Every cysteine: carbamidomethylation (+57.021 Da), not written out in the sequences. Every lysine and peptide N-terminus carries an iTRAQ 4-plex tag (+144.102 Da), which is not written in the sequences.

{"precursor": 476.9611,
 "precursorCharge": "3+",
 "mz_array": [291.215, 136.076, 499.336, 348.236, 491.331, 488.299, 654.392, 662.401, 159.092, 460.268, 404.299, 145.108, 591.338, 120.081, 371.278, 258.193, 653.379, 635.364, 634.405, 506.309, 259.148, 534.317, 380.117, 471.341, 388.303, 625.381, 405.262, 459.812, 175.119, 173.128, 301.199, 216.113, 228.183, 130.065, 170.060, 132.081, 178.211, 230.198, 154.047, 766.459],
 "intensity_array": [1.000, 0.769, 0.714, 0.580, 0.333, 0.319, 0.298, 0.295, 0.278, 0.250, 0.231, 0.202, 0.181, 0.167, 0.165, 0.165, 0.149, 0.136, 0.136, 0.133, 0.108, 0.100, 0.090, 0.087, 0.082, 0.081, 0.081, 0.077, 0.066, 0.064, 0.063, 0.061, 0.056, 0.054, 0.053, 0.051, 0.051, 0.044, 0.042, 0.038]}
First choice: LLQYLYSLK (0.99)
Calculated mass: 1427.8632 Da
Bond coverage: 8 of 8
Protein: Protein farnesyltransferase subunit beta (Fntb, Q8K2I1)
Residues: 177-185
Residues whose order the peaks leave open: none
Ion assignments: y1 at 291.215, Imm-Y at 136.076, b3 at 499.336, y3 at 491.331, y4 at 654.392, b4 at 662.401, y2 at 404.299, tag ion at 145.108, b2 at 371.278, b1 at 258.193, a4 at 634.405, a3 at 471.341, a1 at 230.198

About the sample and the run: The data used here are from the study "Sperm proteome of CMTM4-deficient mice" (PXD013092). The sample comes from Mus musculus. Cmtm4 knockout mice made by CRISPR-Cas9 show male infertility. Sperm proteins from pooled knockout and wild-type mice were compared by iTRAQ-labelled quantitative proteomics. Proteins were digested with trypsin. The data come from Q Exactive.